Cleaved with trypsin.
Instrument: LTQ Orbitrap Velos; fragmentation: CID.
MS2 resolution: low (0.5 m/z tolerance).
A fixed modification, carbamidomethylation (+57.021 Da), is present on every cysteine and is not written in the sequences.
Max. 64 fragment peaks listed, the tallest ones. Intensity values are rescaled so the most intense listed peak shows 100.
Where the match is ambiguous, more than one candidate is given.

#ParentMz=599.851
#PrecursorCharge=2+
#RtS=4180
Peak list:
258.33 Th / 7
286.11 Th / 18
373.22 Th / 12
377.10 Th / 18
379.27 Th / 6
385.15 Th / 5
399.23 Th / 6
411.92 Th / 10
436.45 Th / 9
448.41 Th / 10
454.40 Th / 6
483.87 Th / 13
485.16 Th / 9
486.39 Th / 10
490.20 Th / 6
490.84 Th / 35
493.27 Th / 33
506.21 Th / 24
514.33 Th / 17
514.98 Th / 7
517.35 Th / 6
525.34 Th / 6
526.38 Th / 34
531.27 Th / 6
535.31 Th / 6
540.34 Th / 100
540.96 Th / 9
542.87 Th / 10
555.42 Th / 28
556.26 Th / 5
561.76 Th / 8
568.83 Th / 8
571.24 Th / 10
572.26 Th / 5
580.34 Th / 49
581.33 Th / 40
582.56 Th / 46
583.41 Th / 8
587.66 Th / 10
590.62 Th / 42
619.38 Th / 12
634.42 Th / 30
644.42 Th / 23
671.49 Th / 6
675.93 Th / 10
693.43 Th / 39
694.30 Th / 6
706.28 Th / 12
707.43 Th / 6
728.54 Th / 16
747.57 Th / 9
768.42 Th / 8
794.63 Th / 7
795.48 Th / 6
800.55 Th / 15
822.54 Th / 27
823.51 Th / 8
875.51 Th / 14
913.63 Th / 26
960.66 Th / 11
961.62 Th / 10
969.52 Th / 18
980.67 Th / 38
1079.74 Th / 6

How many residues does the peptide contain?
It contains 11 residues.

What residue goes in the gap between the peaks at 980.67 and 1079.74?
Taking the difference yields 99.07, in agreement with valine (V), residue mass 99.07.

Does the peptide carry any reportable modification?
No reportable modification.

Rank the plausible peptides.
VWIRPGTGLVT
Assignment confidence: 0.99

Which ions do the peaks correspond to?
258.33 is a2+; 286.11 is b2+; 399.23 is b3+; 490.84 is b9++; 540.34 is b10++; 555.42 is b4+; 556.26 is b4+ 13C; 590.62 is parent-H2O++; 634.42 is b5-H2O+; 644.42 is y7+; 800.55 is y8+; 913.63 is y9+; 980.67 is b9+; 1079.74 is b10+

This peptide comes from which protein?
Small ribosomal subunit protein uS9 (rpsI, Q1DAU4), residues 22 to 32.